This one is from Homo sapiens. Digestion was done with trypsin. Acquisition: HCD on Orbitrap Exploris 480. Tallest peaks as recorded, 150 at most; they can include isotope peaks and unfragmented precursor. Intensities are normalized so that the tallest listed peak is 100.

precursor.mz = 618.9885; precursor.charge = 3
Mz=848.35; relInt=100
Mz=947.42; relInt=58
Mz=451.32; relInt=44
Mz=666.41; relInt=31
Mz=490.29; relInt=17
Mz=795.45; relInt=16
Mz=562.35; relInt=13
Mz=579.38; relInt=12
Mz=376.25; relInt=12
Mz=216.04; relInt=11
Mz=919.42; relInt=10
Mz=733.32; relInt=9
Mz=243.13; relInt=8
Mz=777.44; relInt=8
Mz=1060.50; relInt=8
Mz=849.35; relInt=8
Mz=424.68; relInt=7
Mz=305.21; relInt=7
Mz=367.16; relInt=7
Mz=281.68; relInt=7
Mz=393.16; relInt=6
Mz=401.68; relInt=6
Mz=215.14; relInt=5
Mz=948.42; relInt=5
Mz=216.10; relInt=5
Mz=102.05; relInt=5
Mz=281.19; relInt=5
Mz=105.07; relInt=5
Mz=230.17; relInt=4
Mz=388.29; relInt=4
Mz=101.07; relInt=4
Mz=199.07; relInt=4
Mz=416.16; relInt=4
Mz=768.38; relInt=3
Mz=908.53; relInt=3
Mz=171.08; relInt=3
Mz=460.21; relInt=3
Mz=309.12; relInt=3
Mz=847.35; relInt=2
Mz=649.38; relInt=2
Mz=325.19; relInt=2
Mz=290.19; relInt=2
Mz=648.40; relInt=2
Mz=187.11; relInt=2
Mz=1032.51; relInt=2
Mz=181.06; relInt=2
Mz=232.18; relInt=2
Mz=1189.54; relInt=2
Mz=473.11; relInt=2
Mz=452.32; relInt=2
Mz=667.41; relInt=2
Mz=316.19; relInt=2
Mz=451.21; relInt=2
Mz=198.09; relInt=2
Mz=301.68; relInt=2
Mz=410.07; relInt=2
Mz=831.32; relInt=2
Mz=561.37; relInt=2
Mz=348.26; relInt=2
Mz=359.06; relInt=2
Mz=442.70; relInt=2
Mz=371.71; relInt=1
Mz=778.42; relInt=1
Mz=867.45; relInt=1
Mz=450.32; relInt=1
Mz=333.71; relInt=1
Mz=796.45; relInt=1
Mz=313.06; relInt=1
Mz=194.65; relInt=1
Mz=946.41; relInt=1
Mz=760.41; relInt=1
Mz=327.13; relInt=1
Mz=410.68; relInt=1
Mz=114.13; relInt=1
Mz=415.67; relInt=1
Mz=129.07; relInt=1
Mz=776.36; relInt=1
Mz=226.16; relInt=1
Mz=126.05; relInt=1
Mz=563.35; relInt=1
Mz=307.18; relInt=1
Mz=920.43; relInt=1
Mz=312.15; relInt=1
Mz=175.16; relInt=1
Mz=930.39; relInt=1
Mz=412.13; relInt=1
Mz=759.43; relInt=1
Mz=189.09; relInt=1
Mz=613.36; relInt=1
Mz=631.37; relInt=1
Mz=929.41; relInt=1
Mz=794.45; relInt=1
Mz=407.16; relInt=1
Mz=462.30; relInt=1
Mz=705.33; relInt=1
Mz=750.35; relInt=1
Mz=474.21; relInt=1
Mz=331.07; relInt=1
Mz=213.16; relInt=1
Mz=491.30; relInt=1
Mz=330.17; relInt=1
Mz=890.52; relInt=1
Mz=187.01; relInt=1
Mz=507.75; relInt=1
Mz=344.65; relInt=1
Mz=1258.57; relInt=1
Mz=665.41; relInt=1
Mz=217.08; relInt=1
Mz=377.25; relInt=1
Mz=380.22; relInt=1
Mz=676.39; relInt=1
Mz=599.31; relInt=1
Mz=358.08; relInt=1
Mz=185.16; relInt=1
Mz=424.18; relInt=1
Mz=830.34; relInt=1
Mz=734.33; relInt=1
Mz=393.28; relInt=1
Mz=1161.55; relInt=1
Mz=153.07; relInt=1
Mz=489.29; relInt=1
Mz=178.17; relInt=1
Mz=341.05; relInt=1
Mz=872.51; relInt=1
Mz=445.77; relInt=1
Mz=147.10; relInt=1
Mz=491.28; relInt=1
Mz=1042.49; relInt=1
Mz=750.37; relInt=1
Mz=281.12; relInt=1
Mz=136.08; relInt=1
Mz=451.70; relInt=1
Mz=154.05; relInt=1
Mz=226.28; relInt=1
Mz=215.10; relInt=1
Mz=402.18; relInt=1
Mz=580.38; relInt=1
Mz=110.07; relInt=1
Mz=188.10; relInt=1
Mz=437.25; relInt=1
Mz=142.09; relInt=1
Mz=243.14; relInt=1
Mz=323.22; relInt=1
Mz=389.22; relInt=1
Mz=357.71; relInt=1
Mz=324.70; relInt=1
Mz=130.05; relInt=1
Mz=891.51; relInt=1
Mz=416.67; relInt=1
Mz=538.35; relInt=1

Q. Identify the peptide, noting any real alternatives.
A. (tmtpro)-ANY(ph)DVLESQK(tmtpro) - near certain

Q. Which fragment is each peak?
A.
mz,ion
101.07,imm(Q)
102.05,imm(E)
136.08,imm(Y)
185.16,internal-VL-CO
187.11,internal-DV-CO
188.10,internal-SQ-CO
189.09,internal-ES-CO
198.09,internal-SQ-H2O
199.07,internal-ES-H2O
213.16,internal-VL
215.10,internal-DV
215.14,internal-LE-CO
216.04,imm(Y(ph))
216.10,internal-SQ
217.08,internal-ES
226.16,y1++
243.13,internal-LE
281.68,y2-NH3++
290.19,y2++
305.21,tag ion
312.15,internal-LES-H2O
324.70,y3-H2O++
325.19,y3-NH3++
330.17,internal-LES
331.07,internal-Y(ph)D-CO
333.71,y3++
348.26,a1+
358.08,internal-NY(ph)
359.06,internal-Y(ph)D
376.25,b1+
377.25,b1+ isotope
389.22,y4-H2O++
445.77,y5-H2O++
451.32,y1+
452.32,y1+ isotope
462.30,a2+
473.11,internal-NY(ph)D
490.29,b2+
491.30,b2+ isotope
561.37,y2-H2O+
562.35,y2-NH3+
563.35,y2-NH3+ isotope
579.38,y2+
580.38,y2+ isotope
648.40,y3-H2O+
649.38,y3-NH3+
666.41,y3+
667.41,y3+ isotope
705.33,a3+
733.32,b3+
734.33,b3+ isotope
777.44,y4-H2O+
778.42,y4-NH3+
795.45,y4+
796.45,y4+ isotope
830.34,b4-H2O+
831.32,b4-NH3+
848.35,b4+
849.35,b4+ isotope
890.52,y5-H2O+
891.51,y5-NH3+
908.53,y5+
919.42,a5+
920.43,a5+ isotope
929.41,b5-H2O+
930.39,b5-NH3+
947.42,b5+
948.42,b5+ isotope
1032.51,a6+
1042.49,b6-H2O+
1060.50,b6+
1161.55,a7+
1189.54,b7+
1258.57,b8-H2O+

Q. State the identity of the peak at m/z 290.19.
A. The peak at m/z 290.19 is y2++: the last 2 residues (QK), charge 2+.

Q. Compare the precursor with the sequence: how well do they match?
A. With a calculated m/z of 618.9880, the error comes to +0.8 ppm.